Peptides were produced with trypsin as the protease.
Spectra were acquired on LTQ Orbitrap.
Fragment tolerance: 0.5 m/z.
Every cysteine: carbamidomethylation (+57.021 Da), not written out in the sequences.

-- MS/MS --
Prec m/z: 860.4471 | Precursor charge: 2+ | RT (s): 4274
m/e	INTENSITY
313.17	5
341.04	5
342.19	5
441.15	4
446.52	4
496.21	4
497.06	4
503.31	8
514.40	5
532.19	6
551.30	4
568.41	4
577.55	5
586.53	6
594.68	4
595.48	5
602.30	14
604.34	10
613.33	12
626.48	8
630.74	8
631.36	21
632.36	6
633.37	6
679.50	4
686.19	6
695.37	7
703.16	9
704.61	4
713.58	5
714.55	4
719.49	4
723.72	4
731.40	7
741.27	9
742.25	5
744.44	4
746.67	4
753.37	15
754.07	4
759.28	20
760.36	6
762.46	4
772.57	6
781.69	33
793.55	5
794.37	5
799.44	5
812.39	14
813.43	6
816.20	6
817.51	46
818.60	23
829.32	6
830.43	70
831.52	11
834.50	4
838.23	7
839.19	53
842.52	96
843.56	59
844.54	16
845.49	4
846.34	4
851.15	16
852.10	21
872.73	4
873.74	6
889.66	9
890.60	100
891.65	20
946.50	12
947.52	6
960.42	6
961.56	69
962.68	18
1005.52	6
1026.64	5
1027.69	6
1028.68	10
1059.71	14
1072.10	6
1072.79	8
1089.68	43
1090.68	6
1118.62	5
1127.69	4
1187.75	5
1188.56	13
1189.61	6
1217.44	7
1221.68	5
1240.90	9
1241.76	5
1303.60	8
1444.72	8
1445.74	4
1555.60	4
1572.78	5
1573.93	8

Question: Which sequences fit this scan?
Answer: DVTTDVQAPNGLNIEK(+6), very strong, 99%

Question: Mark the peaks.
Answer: {"y8+": 890.60, "b8+": 830.43, "y9+": 961.56, "y10+": 1089.68, "b6+": 631.36, "y8+ isotope": 891.65, "b7+": 759.28, "y9+ isotope": 962.68, "y14++": 753.37, "b8-H2O+": 812.39, "y11+": 1188.56, "b6-H2O+": 613.33, "b8+ isotope": 831.52, "y5-H2O+": 604.34, "y13++": 703.16, "b7-H2O+": 741.27, "a7+": 731.40, "b6+ isotope": 632.36, "b5+": 532.19, "y10+ isotope": 1090.68, "y11+ isotope": 1189.61, "b7+ isotope": 760.36, "b7-H2O+ isotope": 742.25, "y7+": 793.55, "y6+": 679.50}

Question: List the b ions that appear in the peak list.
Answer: b5, b6, b7 and b8.

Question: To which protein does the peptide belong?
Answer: GTPase-activating protein GYP5 (GYP5, Q12344), residues 121 to 136.